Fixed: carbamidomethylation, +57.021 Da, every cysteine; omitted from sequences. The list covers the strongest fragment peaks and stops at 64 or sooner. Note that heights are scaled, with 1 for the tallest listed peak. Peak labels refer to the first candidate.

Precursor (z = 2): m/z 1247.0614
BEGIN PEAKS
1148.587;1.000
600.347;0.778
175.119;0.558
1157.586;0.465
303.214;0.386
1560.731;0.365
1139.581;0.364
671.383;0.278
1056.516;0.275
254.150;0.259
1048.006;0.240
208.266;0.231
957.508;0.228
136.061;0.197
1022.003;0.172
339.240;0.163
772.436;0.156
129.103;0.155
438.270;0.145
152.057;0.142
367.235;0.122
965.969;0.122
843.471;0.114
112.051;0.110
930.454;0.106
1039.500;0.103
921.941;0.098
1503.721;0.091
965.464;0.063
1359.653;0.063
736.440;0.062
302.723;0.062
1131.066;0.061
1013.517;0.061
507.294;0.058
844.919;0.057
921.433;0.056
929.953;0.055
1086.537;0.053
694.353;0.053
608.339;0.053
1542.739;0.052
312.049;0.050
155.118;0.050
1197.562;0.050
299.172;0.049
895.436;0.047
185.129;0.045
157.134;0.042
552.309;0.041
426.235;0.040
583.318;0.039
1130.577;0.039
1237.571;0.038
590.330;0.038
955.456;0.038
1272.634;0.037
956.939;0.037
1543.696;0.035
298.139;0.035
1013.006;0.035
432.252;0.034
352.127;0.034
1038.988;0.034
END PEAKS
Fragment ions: none made
Top hit: unknown
Measured neutral mass: 2492.108 Da

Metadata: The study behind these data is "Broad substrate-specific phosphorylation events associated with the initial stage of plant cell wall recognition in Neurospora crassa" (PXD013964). Sampled organism(s): Neurospora crassa. Conditions of this sample: strain: FGSC 2489; genotype: wild type; medium: Vogel's salts, pre-grown on 2% sucrose; treatment: cellobiose; dose: 0.5%; time: 2 minute; extract: IMAC phosphopeptide enrichment. The spectra were recorded on Q Exactive.